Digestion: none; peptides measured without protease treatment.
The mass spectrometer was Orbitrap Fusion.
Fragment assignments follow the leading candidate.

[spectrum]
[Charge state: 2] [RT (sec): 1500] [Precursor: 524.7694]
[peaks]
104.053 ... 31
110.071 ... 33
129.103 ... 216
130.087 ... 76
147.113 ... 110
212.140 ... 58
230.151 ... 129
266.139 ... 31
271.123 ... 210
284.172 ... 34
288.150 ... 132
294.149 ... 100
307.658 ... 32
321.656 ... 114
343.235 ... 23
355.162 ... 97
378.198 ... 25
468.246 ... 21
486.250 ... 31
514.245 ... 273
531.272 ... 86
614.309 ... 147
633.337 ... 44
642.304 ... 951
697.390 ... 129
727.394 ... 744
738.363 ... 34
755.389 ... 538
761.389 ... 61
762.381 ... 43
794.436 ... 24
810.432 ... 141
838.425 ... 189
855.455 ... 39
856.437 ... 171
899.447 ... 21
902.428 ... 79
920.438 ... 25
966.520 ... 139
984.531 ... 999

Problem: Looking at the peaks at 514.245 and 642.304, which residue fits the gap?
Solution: With a residue mass of 128.059, glutamine (Q) matches the gap of 128.059.

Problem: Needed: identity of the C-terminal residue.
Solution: Lysine (K).

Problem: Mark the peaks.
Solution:
  147.113 y1 +K
  294.149 y2 +M(+15.99)
  761.389 y6
  288.150 b2 +MR
  514.245 b4 +PE
  642.304 b5 +Q
  321.656 b5++
  755.389 b6 +I
  378.198 b6++
  902.428 b7 +M(+15.99)
  129.103 y1-H2O
  130.087 y1-NH3
  230.151 y2-CH4SO
  343.235 y3-CH4SO
  697.390 y6-CH4SO
  271.123 b2-NH3
  738.363 b6-NH3
  838.425 b7-CH4SO
  486.250 a4
  614.309 a5
  727.394 a6
  355.162 int. PEQ
  468.246 int. PEQI
  104.053 Imm-M

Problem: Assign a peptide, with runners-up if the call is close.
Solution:
#1 MRPEQIM(+15.99)K: confident, 98%

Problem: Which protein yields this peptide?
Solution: V-type proton ATPase 16 kDa proteolipid subunit c (ATP6V0C, P27449), residues 47 to 54.

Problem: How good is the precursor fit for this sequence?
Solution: m/z calculated: 524.7675. Resulting error: +3.5 ppm.

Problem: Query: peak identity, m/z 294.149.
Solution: mz=294.149; ion=y2; description=the last 2 residues (MK), charge 1+